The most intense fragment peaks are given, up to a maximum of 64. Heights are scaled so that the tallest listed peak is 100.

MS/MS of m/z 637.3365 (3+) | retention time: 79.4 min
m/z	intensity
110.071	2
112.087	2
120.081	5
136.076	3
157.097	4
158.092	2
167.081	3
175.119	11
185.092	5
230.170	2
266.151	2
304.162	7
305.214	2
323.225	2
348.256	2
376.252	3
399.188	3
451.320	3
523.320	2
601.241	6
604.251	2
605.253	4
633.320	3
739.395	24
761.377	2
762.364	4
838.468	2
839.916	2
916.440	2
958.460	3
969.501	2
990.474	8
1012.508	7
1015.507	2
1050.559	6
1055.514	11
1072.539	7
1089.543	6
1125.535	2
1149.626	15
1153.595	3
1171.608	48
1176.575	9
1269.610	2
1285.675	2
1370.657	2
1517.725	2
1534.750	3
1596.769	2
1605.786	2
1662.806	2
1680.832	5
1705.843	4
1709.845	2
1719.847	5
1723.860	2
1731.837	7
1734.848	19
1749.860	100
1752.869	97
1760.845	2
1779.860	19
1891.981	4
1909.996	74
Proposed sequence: [+304.2071]-AFTDVPSIQIYSSR + a sodium ion in place of a proton (+21.982 Da) (site open)
Probability: 0.40
Neutral mass: 1908.988 Da
Fragment annotation:
110.071	2	?
112.087	2	immonium R-NH3
120.081	5	immonium F
136.076	3	immonium Y
157.097	4	?
158.092	2	y1-NH3+
167.081	3	?
175.119	11	y1+
185.092	5	?
230.170	2	?
266.151	2	?
304.162	7	y5-H2O++
305.214	2	tag ion
323.225	2	?
348.256	2	a1+
376.252	3	b1+
399.188	3	?
451.320	3	?
523.320	2	b2+
601.241	6	?
604.251	2	?
605.253	4	?
633.320	3	?
739.395	24	?
761.377	2	b4+
762.364	4	?
838.468	2	?
839.916	2	?
916.440	2	?
958.460	3	?
969.501	2	?
990.474	8	?
1012.508	7	?
1015.507	2	?
1050.559	6	y9+
1055.514	11	?
1072.539	7	?
1089.543	6	?
1125.535	2	?
1149.626	15	y10+
1153.595	3	?
1171.608	48	?
1176.575	9	?
1269.610	2	y11-NH3+
1285.675	2	b9+
1370.657	2	y12-NH3+
1517.725	2	y13-NH3+
1534.750	3	y13+
1596.769	2	?
1605.786	2	?
1662.806	2	?
1680.832	5	?
1705.843	4	?
1709.845	2	?
1719.847	5	?
1723.860	2	?
1731.837	7	?
1734.848	19	?
1749.860	100	?
1752.869	97	?
1760.845	2	?
1779.860	19	?
1891.981	4	?
1909.996	74	parent+

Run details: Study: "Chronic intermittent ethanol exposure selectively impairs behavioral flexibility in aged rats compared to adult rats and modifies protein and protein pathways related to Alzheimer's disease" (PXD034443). Sample origin: Rattus norvegicus. Sample conditions: material: hippocampus; time: aged (70 weeks old at start); tmt mix: ethanol gavage and water gavage rats; fraction: 8. Digestion of the proteins employed trypsin. Measured on Q Exactive HF.